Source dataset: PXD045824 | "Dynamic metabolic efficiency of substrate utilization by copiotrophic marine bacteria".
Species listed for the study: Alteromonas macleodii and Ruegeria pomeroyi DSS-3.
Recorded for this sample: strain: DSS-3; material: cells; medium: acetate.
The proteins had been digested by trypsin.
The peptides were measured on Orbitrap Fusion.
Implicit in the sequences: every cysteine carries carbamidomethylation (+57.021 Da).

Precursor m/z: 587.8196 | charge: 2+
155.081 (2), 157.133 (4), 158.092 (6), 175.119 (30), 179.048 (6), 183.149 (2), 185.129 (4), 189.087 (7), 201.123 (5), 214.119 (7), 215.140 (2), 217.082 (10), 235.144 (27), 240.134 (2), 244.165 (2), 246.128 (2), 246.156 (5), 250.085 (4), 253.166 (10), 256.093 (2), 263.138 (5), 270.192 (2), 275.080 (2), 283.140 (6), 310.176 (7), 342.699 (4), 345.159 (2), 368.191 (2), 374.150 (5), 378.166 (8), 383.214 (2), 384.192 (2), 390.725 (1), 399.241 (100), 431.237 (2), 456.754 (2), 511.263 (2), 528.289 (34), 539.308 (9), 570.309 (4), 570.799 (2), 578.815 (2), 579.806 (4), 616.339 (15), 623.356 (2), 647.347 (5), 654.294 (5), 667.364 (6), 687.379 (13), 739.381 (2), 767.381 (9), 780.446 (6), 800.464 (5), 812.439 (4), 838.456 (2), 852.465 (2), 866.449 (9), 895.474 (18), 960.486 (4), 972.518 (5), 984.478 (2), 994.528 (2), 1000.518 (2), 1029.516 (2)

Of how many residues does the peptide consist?
It contains 10 residues.

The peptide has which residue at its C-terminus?
Arginine [R].

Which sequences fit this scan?
YVDLRPGQAR [0.99]

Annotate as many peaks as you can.
399.241  y(7)^2
528.289  y(5)
175.119  y(1)
235.144  a(2)
895.474  y(8)-NH3
378.166  b(3)
283.140  int(PGQ)
667.364  y(6)-NH3
158.092  y(1)-NH3
780.446  y(7)-NH3
263.138  b(2)
647.347  b(5)
246.156  y(2)
342.699  y(6)^2
511.263  y(5)-NH3
1000.518  b(9)
578.815  precursor-H2O^2
456.754  y(8)^2
431.237  y(4)
155.081  int(PG)
270.192  int(LR)
390.725  y(7)-NH3^2